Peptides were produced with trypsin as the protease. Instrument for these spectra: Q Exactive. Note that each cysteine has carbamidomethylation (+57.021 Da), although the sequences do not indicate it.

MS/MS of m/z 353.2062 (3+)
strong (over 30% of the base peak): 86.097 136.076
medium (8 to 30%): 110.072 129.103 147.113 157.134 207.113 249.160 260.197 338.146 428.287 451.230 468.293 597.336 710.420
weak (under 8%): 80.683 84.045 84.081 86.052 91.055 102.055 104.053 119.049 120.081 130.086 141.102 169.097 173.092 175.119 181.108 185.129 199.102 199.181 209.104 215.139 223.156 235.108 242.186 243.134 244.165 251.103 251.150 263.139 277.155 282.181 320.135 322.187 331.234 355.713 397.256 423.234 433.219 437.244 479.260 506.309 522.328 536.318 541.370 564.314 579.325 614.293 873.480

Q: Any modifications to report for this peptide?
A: Modifications to report: none.

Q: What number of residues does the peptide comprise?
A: A total of 9 residues.

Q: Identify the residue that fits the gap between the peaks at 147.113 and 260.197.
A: The step is 113.084; leucine or isoleucine (L/I) has residue mass 113.084 and matches it.

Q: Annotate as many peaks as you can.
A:
147.113  y1 +K
260.197  y2 +I
397.256  y3 +H
468.293  y4 +A
597.336  y5 +E
710.420  y6 +L
355.713  y6++
873.480  y7 +Y
437.244  y7++
185.129  b2 +IA
129.103  y1-H2O
130.086  y1-NH3
242.186  y2-H2O
579.325  y5-H2O
157.134  a2
181.108  int(AH-CO)
207.113  int(AY-CO)
209.104  int(AH)
215.139  int(LE-CO)
223.156  int(HI-CO)
235.108  int(AY)
243.134  int(LE)
249.160  int(YL-CO)
251.150  int(HI)
277.155  int(YL)
320.135  int(EAH-H2O)
322.187  int(AHI)
338.146  int(EAH)
451.230  int(LEAH)
84.045  imm E-H2O
84.081  imm K-NH3
86.097  imm L/I
102.055  imm E
110.072  imm H
136.076  imm Y

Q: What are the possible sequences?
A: IAYLEAHIK (0.99)